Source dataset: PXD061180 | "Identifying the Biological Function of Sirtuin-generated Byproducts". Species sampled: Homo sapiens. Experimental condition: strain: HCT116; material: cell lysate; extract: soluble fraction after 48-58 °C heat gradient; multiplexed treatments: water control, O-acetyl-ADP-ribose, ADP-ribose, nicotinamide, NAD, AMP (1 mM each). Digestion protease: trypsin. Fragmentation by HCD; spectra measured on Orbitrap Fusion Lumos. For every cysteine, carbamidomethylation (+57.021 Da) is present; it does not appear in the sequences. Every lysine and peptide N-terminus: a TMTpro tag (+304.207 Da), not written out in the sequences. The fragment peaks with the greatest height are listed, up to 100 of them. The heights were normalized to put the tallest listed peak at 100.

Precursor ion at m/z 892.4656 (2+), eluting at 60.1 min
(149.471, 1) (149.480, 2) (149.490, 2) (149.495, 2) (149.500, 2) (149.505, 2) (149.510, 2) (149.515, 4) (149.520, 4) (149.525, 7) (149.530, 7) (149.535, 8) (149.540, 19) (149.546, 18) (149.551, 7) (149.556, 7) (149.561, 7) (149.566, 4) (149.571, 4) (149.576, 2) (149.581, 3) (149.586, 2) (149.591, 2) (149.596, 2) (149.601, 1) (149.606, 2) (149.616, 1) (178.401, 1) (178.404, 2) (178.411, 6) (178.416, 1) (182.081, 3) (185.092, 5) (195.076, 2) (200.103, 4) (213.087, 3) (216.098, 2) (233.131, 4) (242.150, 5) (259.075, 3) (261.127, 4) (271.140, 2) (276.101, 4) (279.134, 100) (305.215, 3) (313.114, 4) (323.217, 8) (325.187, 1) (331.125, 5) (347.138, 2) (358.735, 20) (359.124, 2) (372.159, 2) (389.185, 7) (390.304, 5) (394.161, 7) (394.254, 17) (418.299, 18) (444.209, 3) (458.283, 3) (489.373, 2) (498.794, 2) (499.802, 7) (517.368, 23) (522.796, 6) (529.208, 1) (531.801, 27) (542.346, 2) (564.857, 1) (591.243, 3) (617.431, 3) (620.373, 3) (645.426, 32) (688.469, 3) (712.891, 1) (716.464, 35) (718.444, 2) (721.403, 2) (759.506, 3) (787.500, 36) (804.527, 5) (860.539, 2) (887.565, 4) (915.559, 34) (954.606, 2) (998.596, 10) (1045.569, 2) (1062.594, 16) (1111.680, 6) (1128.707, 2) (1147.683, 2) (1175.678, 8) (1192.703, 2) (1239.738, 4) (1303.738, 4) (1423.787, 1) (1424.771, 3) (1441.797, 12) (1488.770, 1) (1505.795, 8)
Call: LVQAAQM(+15.99)LQSDPY
P(correct): 99%
Mods: oxidation on M7
Formula: C72[13C]7H127N17[15N]2O25S
Precursor error: +1.1 ppm
Explained intensity: 62%
Bonds covered: 12 of 12
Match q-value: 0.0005
From protein: Vinculin (VCL, P18206)
Position in protein: 88-100
Observed mass: 1782.917 Da
Cleavage: one end was not made by the enzyme
Peaks accounted for:
y1 182.081
int DP-CO 185.092
int QA 200.103
int DP 213.087
int QS 216.098
int M(+15.99)L-CO 233.131
int LQ 242.150
int M(+15.99)L 261.127
int QAA 271.140
int QM(+15.99) 276.101
y2 279.134
intact tag 305.215
int QSD-H2O 313.114
int QSD 331.125
int AQM(+15.99) 347.138
int QM(+15.99)L 389.185
a1 390.304
y3 394.161
b1 418.299
int LQSD 444.209
a2 489.373
b2 517.368
y5-H2O 591.243
a3 617.431
b3 645.426
a4 688.469
b4 716.464
a5 759.506
b5 787.500
a6 887.565
b6 915.559
b7-CH4SO 998.596
b7-NH3 1045.569
b7 1062.594
b8-CH4SO 1111.680
a8 1147.683
b8 1175.678
b9-CH4SO 1239.738
b9 1303.738
b11-CH4SO 1441.797
b11-NH3 1488.770
b11 1505.795